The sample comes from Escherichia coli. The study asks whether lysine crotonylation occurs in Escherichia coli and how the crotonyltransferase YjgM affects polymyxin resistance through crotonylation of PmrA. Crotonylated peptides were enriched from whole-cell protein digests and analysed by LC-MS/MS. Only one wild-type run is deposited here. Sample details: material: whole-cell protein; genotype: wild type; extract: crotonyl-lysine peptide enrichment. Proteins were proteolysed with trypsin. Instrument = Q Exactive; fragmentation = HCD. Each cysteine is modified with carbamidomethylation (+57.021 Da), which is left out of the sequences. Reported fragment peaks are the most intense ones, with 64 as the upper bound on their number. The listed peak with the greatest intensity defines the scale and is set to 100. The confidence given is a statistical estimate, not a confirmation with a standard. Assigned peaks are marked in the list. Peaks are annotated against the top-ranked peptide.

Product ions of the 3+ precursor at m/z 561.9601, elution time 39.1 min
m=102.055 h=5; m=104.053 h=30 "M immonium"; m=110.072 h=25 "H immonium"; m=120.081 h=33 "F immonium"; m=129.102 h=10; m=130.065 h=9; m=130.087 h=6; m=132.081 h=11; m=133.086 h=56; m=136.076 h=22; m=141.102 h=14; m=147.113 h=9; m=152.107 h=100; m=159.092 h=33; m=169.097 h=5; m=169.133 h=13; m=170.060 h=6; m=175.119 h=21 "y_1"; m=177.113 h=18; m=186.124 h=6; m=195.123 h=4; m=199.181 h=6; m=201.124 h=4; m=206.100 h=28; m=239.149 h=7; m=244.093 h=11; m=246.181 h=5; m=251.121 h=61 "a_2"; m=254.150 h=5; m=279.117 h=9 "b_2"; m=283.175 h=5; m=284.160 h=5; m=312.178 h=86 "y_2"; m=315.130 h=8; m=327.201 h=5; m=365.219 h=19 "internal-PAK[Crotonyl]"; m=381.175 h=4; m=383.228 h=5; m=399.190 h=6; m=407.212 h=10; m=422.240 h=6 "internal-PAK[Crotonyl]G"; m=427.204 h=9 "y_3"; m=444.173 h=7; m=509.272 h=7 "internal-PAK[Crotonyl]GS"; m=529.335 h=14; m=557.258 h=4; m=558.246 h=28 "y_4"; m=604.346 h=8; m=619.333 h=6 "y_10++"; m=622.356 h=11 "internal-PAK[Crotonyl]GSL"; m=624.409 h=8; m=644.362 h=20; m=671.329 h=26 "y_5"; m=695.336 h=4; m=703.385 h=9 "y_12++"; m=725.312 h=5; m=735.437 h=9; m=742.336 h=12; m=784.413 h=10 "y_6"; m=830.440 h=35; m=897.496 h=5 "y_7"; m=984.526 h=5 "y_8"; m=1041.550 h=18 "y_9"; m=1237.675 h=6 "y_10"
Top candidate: MFPAK[Crotonyl]GSLLIMDHR
Match probability: 99%
Alternative assignments: -
PTMs: crotonylation on K5; Theoretical neutral mass: 1682.8637 Da; Precursor mass error: -3.1 ppm; Share of listed intensity explained: 43%; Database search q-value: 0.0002; From protein: Anaerobic glycerol-3-phosphate dehydrogenase subunit A (glpA, P0A9C1); Location: 226-239; Species: Escherichia coli; Observed mass: 1682.858 Da